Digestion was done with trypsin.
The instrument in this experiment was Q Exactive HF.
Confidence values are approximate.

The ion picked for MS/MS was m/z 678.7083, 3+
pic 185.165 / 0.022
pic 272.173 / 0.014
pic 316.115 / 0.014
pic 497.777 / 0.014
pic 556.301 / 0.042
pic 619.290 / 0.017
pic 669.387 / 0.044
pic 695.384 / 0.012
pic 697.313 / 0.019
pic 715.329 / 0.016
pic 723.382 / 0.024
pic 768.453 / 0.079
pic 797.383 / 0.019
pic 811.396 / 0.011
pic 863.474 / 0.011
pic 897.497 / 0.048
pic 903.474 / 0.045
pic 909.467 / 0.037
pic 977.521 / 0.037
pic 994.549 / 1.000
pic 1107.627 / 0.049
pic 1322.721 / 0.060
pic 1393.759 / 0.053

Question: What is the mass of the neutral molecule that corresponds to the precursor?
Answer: Using (m/z − 1.00728) × 3, the mass is 2033.103 Da.

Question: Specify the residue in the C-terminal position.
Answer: R, that is, arginine.

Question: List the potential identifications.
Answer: LVGEELANTIPEVLFHPR, probability 0.99

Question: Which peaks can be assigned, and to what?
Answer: 185.165 a2 | 272.173 y2 | 316.115 int. GEE | 497.777 y8²⁺ | 556.301 y4 | 669.387 y5 | 723.382 int. PEVLFH | 768.453 y6 | 897.497 y7 | 909.467 b9-H2O | 977.521 y8-NH3 | 994.549 y8 | 1107.627 y9 | 1322.721 y11 | 1393.759 y12

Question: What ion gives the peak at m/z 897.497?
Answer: The ion observed at m/z 897.497 is y7. It represents the last 7 residues (EVLFHPR), charge 1+.

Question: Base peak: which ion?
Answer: The annotation at m/z 994.549 is y8, which stands for the last 8 residues (PEVLFHPR), charge 1+.

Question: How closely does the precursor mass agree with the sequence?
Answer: Calculated m/z: 678.7055; error: +4.2 ppm.

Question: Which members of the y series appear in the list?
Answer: y2, y4, y5, y6, y7, y8, y9, y11 and y12.